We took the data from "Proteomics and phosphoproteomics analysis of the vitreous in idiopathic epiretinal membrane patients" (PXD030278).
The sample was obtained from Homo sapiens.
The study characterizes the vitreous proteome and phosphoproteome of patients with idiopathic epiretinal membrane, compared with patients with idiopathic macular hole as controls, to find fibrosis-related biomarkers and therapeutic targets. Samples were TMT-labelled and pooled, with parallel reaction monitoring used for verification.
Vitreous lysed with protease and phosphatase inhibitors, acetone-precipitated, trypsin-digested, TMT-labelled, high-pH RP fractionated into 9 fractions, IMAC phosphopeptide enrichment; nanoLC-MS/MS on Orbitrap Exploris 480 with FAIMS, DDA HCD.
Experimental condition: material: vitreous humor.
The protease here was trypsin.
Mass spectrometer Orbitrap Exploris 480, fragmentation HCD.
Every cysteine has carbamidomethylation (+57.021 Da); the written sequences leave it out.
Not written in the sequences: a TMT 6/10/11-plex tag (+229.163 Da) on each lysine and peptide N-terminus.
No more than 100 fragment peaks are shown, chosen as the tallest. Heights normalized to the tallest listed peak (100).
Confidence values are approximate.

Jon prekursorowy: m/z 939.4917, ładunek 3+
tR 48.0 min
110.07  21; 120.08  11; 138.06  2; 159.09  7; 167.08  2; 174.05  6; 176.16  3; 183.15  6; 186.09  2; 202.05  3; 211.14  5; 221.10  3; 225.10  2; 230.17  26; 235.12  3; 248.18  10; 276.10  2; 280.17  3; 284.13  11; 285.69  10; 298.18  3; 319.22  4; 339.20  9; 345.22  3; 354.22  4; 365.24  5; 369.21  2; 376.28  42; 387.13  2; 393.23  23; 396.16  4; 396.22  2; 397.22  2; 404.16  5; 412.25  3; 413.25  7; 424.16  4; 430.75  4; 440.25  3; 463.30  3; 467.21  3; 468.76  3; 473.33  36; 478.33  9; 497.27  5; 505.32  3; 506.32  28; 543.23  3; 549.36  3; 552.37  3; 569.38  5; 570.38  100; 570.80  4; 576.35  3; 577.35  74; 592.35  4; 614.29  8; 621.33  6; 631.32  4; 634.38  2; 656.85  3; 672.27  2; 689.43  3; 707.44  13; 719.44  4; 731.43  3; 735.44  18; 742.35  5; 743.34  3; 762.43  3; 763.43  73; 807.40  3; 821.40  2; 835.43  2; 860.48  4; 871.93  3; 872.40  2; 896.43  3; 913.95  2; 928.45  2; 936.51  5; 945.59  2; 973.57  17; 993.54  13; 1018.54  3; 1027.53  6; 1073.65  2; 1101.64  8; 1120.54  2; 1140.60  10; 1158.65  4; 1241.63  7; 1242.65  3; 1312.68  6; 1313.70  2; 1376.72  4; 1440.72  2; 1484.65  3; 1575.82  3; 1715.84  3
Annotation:
y(1) +K: 376.28
y(2) +P: 473.33
y(3) +P: 570.38
y(3) 2+: 285.69
y(4) +H: 707.44
y(4) 2+: 354.22
y(6) 2+ +GD: 440.25
y(7) +G: 936.51
y(7) 2+: 468.76
y(8) +G: 993.54
y(8) 2+: 497.27
y(9) +F: 1140.60
y(9) 2+: 570.80
y(10) 2+ +T: 621.33
y(11) +A: 1312.68
y(11) 2+: 656.85
y(14) +GW(diox)Q: 1715.84
y(17) 2+ +PLQ: 1027.53
b(1) +Y: 393.23
b(2) +I: 506.32
b(3) +A: 577.35
b(4) +W: 763.43
b(5) +P: 860.48
b(6) +L: 973.57
b(7) +Q: 1101.64
b(8) +G: 1158.65
b(9) +W(diox): 1376.72
b(11) +QA: 1575.82
y(3)-H2O: 552.37
y(13)-NH3 2+: 821.40
y(15)-NH3 2+: 913.95
a(1): 365.24
a(2): 478.33
a(3): 549.36
a(4): 735.44
int PL-CO: 183.15
int QG: 186.09
int PL: 211.14
int HP: 235.12
int GW(diox): 276.10
int PLQ: 339.20
int PLQG: 396.22
int QGW(diox): 404.16
int PLQGW(diox): 614.29
int PLQGW(diox)Q: 742.35
imm H: 110.07
imm F: 120.08
imm W: 159.09
whole tag: 230.17
Sequences that fit:
1. YIAWPLQGW(diox)QATFGGGDHPPK, probability 0.90
Modifications: dioxidation on W9
Chemical formula: C127[13C]8H192N30[15N]2O34
Theoretical neutral mass: 2815.4488 Da
Intensity explained: 79%
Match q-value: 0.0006
Taxon: Schistosoma japonicum
Measured neutral mass: 2815.453 Da
Order not shown by the fragments: G16-D17